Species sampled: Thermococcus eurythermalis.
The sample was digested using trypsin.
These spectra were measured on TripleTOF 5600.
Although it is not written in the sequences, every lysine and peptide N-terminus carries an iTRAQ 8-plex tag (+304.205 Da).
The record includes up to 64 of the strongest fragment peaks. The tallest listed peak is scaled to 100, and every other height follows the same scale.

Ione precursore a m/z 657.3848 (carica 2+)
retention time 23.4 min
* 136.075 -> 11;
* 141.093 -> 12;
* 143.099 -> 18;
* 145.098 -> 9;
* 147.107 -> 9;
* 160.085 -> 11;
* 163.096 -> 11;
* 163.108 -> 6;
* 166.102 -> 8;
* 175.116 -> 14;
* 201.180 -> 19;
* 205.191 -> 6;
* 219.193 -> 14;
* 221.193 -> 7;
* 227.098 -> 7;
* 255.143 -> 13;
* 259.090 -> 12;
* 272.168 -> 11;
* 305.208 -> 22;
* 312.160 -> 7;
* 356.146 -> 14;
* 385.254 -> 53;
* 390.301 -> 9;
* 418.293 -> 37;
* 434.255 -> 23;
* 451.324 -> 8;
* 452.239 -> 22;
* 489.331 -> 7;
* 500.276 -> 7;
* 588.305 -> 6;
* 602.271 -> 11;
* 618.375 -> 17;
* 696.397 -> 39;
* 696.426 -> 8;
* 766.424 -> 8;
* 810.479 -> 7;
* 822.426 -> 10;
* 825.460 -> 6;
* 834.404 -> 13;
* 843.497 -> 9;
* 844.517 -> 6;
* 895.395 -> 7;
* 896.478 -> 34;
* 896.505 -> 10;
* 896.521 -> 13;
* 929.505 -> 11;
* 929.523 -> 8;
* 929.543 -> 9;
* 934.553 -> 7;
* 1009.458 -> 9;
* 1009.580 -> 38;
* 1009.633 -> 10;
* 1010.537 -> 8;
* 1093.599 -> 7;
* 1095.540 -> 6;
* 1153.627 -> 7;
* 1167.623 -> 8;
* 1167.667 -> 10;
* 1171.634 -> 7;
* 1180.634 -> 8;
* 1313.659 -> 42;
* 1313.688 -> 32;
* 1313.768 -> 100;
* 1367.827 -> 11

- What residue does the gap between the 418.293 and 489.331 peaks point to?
  Gap of 71.038 observed, consistent with residue mass 71.037 for alanine (A).

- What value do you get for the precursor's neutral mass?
  By the relation M = (m/z − 1.00728) × 2, M is 1312.755 Da.

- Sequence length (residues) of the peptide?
  Length: 9 residues.

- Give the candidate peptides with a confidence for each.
  IAEPVDLPR - 99%

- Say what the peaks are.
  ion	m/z
y1	175.116
y2	272.168
y3	385.254
y4	500.276
y6	696.397
y7	825.460
y8	896.478
b1	418.293
b2	489.331
b3	618.375
b6	929.523
y2-NH3	255.143
a1	390.301
parent	1313.768

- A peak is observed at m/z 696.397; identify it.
  m/z 696.397 corresponds to y6, i.e. the last 6 residues (PVDLPR), charge 1+.

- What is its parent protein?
  tRNA(Ile2) 2-agmatinylcytidine synthetase TiaS (tiaS, A0A097QVD6), residues 32 to 40.